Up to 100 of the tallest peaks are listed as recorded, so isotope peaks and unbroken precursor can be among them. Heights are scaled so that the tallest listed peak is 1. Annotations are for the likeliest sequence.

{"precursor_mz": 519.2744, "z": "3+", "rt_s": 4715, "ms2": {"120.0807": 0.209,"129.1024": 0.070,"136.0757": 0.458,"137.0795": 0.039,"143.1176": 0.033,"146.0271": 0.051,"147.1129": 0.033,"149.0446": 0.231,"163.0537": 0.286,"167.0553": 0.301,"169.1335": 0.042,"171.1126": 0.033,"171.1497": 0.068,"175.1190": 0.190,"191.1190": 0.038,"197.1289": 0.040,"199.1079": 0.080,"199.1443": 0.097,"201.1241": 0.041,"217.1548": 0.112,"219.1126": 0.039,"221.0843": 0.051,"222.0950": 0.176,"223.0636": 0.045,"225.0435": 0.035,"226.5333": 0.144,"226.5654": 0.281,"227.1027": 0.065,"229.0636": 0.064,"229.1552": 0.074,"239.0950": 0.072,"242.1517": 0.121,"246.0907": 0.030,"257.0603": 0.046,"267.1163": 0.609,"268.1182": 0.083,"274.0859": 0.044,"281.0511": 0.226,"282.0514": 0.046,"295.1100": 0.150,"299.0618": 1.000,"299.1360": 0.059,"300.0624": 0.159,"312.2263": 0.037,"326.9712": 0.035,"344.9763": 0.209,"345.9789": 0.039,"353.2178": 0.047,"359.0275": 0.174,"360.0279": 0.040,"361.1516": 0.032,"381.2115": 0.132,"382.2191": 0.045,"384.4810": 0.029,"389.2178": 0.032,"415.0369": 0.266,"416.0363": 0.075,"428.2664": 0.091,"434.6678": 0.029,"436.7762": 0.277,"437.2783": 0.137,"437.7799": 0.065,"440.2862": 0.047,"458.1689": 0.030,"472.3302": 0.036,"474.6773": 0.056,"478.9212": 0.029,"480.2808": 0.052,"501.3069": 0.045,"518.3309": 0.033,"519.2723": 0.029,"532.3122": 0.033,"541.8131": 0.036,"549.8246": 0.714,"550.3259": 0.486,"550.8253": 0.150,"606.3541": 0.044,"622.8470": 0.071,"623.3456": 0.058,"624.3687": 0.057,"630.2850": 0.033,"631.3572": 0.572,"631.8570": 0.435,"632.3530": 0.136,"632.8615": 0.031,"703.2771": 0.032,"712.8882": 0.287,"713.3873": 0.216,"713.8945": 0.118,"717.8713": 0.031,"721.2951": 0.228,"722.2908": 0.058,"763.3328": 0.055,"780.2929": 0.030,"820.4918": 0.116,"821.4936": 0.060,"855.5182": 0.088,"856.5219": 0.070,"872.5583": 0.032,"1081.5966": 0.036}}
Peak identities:
immonium F: 120.0807
immonium Y: 136.0757
immonium Y isotope: 137.0795
y1: 175.1190
a2: 267.1163
a2 isotope: 268.1182
b2: 295.1100
y7-NH3++: 428.2664
y7++: 436.7762
y7++ isotope: 437.2783
y7++ 2nd isotope: 437.7799
b3: 458.1689
y4: 472.3302
y8++: 501.3069
p+++: 519.2723
y9++: 549.8246
y9++ isotope: 550.3259
y9++ 2nd isotope: 550.8253
y10-NH3++: 622.8470
y10-NH3++ isotope: 623.3456
y10++: 631.3572
y10++ isotope: 631.8570
y10++ 2nd isotope: 632.3530
y11++: 712.8882
y11++ isotope: 713.3873
y11++ 2nd isotope: 713.8945
y7-NH3: 855.5182
y7-NH3 isotope: 856.5219
y7: 872.5583
y9-NH3: 1081.5966
Call: MYYPEPFRLALR
Estimated probability: 99%
Modifications: none
Formula: C74H110N18O17S
Calculated mass: 1554.8017 Da
Share of listed intensity explained: 47%
Bond coverage: 7 of 11
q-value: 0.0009
From protein: Peptide ABC transporter substrate-binding protein (CBS1_06675, A0ABX5QSF3)
Location: 162-173
Order not fixed by the main ion series: P6-R8, L9-L11

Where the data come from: The sample was obtained from Fervidobacterium changbaicum. Comparative shotgun proteomics of the thermophilic bacterium Fervidobacterium changbaicum CBS-1 grown anaerobically on chicken feather or glucose as sole carbon source. Cellular proteome and exoproteome were analysed to find enzymes involved in feather keratin degradation. Recorded for this sample: strain: CBS-1; genome: CP026721. The protease here was trypsin. Mass spectrometer: Orbitrap Exploris 480.